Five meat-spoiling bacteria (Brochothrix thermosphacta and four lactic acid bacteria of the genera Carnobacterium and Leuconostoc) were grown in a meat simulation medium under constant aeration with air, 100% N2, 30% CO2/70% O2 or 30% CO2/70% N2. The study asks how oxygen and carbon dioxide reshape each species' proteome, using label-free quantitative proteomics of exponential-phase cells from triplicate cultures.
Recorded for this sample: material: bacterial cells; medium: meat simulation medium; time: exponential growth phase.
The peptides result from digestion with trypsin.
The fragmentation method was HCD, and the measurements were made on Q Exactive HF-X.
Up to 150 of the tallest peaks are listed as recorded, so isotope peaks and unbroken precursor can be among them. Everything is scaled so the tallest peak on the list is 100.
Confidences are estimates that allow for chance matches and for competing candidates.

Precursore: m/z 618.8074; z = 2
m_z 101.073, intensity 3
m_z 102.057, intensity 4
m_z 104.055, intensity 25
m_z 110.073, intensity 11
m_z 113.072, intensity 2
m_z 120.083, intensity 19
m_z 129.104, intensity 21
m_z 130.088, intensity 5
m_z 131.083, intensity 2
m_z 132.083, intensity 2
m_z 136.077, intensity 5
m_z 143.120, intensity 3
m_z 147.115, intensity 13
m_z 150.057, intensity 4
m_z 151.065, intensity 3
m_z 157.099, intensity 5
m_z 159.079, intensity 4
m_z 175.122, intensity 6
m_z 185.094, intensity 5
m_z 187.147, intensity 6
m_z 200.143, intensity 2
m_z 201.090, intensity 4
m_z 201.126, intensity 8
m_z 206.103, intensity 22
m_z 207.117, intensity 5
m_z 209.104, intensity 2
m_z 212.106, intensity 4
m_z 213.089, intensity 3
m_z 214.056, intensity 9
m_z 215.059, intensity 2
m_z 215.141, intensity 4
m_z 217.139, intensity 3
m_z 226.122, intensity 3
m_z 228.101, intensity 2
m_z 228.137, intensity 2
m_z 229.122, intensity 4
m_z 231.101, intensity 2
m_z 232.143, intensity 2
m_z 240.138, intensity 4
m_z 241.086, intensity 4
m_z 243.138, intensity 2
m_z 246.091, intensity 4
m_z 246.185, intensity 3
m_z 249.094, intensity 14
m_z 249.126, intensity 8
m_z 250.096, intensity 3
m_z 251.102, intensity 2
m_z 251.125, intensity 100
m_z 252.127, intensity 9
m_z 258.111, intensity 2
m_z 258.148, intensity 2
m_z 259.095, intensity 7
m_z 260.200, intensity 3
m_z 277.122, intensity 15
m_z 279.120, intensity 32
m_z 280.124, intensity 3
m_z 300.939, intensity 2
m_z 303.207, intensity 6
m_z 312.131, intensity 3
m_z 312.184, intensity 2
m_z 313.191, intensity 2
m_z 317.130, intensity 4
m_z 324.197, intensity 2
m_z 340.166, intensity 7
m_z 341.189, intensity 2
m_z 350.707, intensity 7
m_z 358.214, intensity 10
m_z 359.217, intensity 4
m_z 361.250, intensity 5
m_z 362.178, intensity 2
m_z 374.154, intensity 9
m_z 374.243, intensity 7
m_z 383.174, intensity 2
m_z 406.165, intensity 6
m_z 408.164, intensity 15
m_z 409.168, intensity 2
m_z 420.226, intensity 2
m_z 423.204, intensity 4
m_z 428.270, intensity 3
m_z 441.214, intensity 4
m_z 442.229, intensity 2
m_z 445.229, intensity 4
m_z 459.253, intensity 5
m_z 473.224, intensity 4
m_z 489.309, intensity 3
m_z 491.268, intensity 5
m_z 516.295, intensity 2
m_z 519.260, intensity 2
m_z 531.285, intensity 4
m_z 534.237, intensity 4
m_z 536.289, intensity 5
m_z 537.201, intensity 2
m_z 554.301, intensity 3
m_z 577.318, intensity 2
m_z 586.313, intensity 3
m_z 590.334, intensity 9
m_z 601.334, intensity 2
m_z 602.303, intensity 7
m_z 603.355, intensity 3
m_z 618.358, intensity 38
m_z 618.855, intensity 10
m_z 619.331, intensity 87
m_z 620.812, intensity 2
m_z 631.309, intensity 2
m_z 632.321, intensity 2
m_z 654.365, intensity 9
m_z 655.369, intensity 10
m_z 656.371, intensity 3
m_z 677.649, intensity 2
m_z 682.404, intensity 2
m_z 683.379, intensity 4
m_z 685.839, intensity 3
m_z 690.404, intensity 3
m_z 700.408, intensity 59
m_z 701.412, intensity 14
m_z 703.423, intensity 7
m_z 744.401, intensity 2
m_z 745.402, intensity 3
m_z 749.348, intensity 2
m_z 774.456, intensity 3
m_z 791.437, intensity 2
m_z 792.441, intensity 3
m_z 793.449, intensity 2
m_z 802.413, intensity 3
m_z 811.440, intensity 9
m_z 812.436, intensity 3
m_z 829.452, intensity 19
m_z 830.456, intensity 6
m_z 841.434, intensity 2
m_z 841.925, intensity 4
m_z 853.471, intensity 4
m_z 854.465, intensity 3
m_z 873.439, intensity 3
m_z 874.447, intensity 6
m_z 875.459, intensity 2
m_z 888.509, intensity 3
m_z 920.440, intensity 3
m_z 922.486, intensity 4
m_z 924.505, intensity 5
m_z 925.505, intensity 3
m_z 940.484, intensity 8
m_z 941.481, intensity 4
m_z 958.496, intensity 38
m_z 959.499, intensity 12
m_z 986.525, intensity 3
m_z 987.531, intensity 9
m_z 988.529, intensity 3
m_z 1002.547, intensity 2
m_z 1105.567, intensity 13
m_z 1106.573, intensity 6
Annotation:
147.115: y1
260.200: y2
361.250: y3
489.309: y4
603.355: y5
700.408: y6
350.707: y6²⁺
829.452: y7
958.496: y8
1105.567: y9
279.120: b2
408.164: b3
129.104: y1-H2O
130.088: y1-NH3
683.379: y6-NH3
811.440: y7-H2O
940.484: y8-H2O
251.125: a2
187.147: internal TI-CO
212.106: internal PN
215.141: internal TI
231.101: internal EE-CO
241.086: internal EE-H2O
249.126: internal FE-CO
259.095: internal EE
277.122: internal FE
340.166: internal PNQ
406.165: internal FEE
441.214: internal PNQT
554.301: internal PNQTI
101.073: Q immonium
102.057: E immonium
104.055: M immonium
120.083: F immonium
252.127: a2+i
280.124: b2+i
409.168: b3+i
701.412: y6+i
830.456: y7+i
941.481: y8-H2O+i
959.499: y8+i
1106.573: y9+i
Peptide: MFEEPNQTIK
Estimated confidence: possible, 50%
Also possible: MFEEPNQTLK [possible, 50%]
I/L variants: identical fragment masses.
Measured neutral mass: 1235.600 Da